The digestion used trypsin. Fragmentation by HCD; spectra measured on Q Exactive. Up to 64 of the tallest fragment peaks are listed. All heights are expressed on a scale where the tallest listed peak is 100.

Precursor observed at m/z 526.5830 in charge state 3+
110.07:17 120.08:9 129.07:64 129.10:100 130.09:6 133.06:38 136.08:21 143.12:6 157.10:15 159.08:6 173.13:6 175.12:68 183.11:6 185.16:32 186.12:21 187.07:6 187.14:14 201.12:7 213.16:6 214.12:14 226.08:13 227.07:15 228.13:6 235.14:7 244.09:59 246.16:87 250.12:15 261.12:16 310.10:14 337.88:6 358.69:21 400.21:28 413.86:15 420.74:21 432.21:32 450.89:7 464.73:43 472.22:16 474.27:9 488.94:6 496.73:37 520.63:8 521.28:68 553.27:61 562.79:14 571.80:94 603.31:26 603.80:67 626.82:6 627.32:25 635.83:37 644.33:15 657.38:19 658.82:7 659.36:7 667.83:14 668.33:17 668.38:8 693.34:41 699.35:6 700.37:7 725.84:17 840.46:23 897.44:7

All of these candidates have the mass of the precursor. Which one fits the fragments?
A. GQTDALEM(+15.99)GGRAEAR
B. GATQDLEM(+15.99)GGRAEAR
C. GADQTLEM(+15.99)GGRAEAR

Candidate C, GADQTLEM(+15.99)GGRAEAR. Matching the b and y ions to the spectrum gives 7 for A, 8 for B and 11 for C.

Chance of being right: 99%
Ions assigned: 571.80 (y11-CH4SO++), 246.16 (y2), 521.28 (y10-CH4SO++), 175.12 (y1), 603.80 (y11++), 129.07 (b2), 553.27 (y10++), 244.09 (b3), 464.73 (y9-CH4SO++), 635.83 (y12-CH4SO++), 496.73 (y9++), 432.21 (y8++), 400.21 (y8-CH4SO++), 358.69 (y7++), 668.33 (y12++ 13C), 667.83 (y12++), 226.08 (b3-H2O), 659.36 (y6), 658.82 (y12-H2O++), 699.35 (y7-NH3)